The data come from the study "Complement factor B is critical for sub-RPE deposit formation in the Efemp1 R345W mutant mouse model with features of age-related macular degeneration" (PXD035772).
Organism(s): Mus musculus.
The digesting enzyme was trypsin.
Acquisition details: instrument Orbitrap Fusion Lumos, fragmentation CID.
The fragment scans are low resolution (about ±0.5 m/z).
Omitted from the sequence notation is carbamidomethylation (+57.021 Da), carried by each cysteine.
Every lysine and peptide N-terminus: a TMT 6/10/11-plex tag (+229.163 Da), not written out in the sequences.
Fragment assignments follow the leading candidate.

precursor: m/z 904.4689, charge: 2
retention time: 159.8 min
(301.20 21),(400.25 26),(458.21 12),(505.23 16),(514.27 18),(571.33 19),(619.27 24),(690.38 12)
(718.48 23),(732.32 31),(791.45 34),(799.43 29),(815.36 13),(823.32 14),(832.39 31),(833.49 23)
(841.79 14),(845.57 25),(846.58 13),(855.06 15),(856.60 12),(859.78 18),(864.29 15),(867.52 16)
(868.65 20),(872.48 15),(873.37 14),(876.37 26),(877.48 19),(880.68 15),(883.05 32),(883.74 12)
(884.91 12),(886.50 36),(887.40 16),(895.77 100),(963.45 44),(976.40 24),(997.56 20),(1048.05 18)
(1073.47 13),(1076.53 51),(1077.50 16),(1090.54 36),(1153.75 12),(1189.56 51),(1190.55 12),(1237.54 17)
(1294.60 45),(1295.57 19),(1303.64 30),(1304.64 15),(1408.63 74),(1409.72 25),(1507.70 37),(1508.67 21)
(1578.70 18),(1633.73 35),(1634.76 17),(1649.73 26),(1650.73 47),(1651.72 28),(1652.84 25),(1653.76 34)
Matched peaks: y5 505.23 | y6 619.27 | y7 732.32 | y9 976.40 | y10 1090.54 | y11 1237.54 | y12 1294.60 | y13 1408.63 | y14 1507.70 | b1 301.20 | b2 400.25 | b3 514.27 | b4 571.33 | b5 718.48 | b6 832.39 | b7 963.45 | b8 1076.53 | b9 1189.56 | b10 1303.64 | b14 1633.73 | y10-NH3 1073.47 | b6-NH3 815.36 | a5 690.38 | p-H2O^2 895.77 | b8 13C 1077.50 | b9 13C 1190.55 | y12 13C 1295.57 | b10 13C 1304.64 | y13 13C 1409.72 | y14 13C 1508.67 | b14 13C 1634.76
Peptide matches:
- AVNGFNMLINGGSER	confident
Modifications: only the fixed ones; Molecular formula: C74[13C]4H127N22[15N]O24S; Monoisotopic mass: 1806.9250 Da; Explained intensity: 57%; Protein match: Microtubule-associated protein 1B (Map1b, P14873); Precursor neutral mass: 1806.923 Da; Specificity: one end was not made by the enzyme; Residues whose order the peaks leave open: G11-E14